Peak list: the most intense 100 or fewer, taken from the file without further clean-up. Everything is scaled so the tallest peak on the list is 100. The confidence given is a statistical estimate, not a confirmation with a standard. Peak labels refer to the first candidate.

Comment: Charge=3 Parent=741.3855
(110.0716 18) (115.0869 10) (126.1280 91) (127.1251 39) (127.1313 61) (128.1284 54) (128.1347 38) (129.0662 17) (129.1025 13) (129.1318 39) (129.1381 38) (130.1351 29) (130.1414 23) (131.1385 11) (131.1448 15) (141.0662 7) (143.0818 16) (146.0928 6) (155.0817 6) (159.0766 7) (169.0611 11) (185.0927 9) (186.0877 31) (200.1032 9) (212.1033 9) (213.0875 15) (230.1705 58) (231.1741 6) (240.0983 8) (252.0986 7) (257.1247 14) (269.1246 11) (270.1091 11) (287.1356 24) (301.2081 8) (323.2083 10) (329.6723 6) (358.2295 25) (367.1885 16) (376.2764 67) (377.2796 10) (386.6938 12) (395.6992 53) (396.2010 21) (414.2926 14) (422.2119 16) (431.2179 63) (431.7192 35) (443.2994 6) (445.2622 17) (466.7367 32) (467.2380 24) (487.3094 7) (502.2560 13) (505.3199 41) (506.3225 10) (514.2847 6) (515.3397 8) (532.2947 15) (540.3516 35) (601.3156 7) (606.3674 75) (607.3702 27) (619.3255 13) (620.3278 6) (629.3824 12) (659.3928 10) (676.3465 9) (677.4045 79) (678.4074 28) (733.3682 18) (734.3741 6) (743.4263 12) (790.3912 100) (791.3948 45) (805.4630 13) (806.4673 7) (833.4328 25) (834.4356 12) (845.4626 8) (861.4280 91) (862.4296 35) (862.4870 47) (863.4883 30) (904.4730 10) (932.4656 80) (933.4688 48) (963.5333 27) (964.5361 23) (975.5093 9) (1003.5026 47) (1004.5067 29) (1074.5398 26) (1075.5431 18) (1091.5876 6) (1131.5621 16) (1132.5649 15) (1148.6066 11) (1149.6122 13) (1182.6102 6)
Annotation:
376.28: y(1) +K(tmt)
505.32: y(2) +E
606.37: y(3) +T
677.40: y(4) +A
805.46: y(5) +Q
862.49: y(6) +G
963.53: y(7) +T
1091.59: y(8) +Q
1148.61: y(9) +G
358.23: b(1) +(tmt)-Q
445.26: b(2) +S
532.29: b(3) +S
619.33: b(4) +S
676.35: b(5) +G
733.37: b(6) +G
790.39: b(7) +G
861.43: b(8) +A
932.47: b(9) +A
1003.50: b(10) +A
1074.54: b(11) +A
1131.56: b(12) +G
487.31: y(2)-18
659.39: y(4)-18
845.46: y(6)-17
514.28: b(3)-18
601.32: b(4)-18
833.43: a(8)
904.47: a(9)
975.51: a(10)
115.09: int. AA-28
129.07: int. GA
141.07: int. TG-18
143.08: int. AA
159.08: int. TG
186.09: int. GQ
200.10: int. QA
257.12: int. AGQ
269.12: int. GQT-18
287.14: int. GQT
230.17: intact tag
126.13: reporter ion
127.13: reporter ion
127.13: reporter ion
128.13: reporter ion
128.13: reporter ion
129.13: reporter ion
129.14: reporter ion
130.14: reporter ion
130.14: reporter ion
131.14: reporter ion
131.14: reporter ion
231.17: intact tag 13C
377.28: y(1) 13C
506.32: y(2) 13C
607.37: y(3) 13C
620.33: b(4) 13C
678.41: y(4) 13C
734.37: b(6) 13C
791.39: b(7) 13C
806.47: y(5) 13C
834.44: a(8) 13C
862.43: b(8) 13C
863.49: y(6) 13C
933.47: b(9) 13C
964.54: y(7) 13C
1004.51: b(10) 13C
1075.54: b(11) 13C
1132.56: b(12) 13C
1149.61: y(9) 13C
Leading candidate: (tmt)-QSSSGGGAAAAGQTGQATEK(tmt) (firm)
Modified residues: a TMT 6/10/11-plex tag on the N-terminus and a TMT 6/10/11-plex tag on K20
Formula: C84[13C]8H154N26[15N]2O35
Calculated mass: 2221.1340 Da
Precursor mass error: +0.3 ppm
Backbone bonds with an ion: 19 of 19
Protein: HECT-type E3 ubiquitin transferase (HUWE1, X2JF73)
Residues: 2218-2237
Protein's organism: Drosophila melanogaster
Stretches of unproven order: none

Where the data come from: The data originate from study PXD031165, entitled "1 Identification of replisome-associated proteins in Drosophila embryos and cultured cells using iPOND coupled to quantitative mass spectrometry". Taxonomy: Drosophila melanogaster. EdU pulse (about 10 min) or thymidine chase (30 min), formaldehyde fixation, click biotinylation, streptavidin capture; trypsin digestion, TMT10plex labelling, MudPIT LC-MS/MS on Exploris 480 (embryos) or Q Exactive HF (S2 cells), Proteome Discoverer search results. The peptides come from proteins digested with trypsin. Acquired with HCD fragmentation.